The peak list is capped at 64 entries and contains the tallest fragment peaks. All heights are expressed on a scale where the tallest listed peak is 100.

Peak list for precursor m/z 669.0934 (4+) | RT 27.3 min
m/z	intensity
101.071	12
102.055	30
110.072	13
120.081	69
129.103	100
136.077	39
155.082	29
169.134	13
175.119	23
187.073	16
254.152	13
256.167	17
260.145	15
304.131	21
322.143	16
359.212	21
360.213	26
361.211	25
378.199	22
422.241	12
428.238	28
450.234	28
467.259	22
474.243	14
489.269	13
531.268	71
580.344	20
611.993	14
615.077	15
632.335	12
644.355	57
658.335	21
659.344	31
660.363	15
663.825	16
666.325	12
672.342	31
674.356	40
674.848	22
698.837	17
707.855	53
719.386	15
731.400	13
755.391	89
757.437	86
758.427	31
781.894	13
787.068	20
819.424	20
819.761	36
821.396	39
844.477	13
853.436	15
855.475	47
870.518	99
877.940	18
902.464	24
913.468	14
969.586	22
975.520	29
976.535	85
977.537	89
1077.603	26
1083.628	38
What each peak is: 120.081 Imm-F, 707.855 b14++, 855.475 y8+, 659.344 y6+, 758.427 y7+, 672.342 b13++, 102.055 Imm-E, 428.238 y8++, 175.119 y1+, 663.825 b13-NH3++, 110.072 Imm-H, 101.071 a1+
Proposed sequence: QGATHLHVVDLDGAFAGEPVNDAAIR - 60%; alternatively something unlisted - 40%
Observed mass: 2672.344 Da

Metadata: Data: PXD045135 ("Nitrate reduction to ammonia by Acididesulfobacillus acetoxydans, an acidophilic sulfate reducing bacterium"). The sample was sourced from Acididesulfobacillus acetoxydans. Sample conditions: strain: DSM 29876; material: cells; medium: anoxic basal medium with glycerol and yeast extract; time: mid-exponential phase; treatment: sulfate as electron acceptor (20 mM sulfate). Proteolysis: trypsin. MS/MS on Orbitrap Exploris 480, fragmentation by HCD.